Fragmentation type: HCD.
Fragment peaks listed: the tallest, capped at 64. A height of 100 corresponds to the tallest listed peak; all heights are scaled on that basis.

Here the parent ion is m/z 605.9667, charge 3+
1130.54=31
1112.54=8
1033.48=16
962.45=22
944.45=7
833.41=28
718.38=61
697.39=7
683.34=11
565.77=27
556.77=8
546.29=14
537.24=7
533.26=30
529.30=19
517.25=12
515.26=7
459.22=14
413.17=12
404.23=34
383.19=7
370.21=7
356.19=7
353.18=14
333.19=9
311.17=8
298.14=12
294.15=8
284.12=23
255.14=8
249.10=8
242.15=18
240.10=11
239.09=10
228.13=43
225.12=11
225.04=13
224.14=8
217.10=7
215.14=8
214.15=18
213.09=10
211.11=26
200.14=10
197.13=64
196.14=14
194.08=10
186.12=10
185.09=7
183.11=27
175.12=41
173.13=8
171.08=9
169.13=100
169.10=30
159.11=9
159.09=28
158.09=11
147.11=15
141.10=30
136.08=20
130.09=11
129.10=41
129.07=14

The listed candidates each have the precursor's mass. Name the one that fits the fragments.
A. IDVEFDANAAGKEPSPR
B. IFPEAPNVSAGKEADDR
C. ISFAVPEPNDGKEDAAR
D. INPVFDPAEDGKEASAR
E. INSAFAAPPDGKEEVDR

The peptide is INPVFDPAEDGKEASAR (D). b and y ions matched in the spectrum: 1 for A, 1 for B, 1 for C, 12 for D and 3 for E.

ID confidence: 0.99
Peak labels: 158.09 y1-NH3, 175.12 y1, 200.14 a2, 211.11 b2-NH3, 228.13 b2, 284.12 int(DPA), 298.14 int(PAE), 311.17 int(NPV), 333.19 y3, 404.23 y4, 413.17 int(DPAE), 459.22 int(PVFD), 515.26 y5-H2O, 517.25 y10 2+, 533.26 y5, 556.77 y11-H2O 2+, 565.77 y11 2+, 718.38 y7, 833.41 y8, 944.45 y9-H2O, 962.45 y9, 1033.48 y10, 1112.54 y11-H2O, 1130.54 y11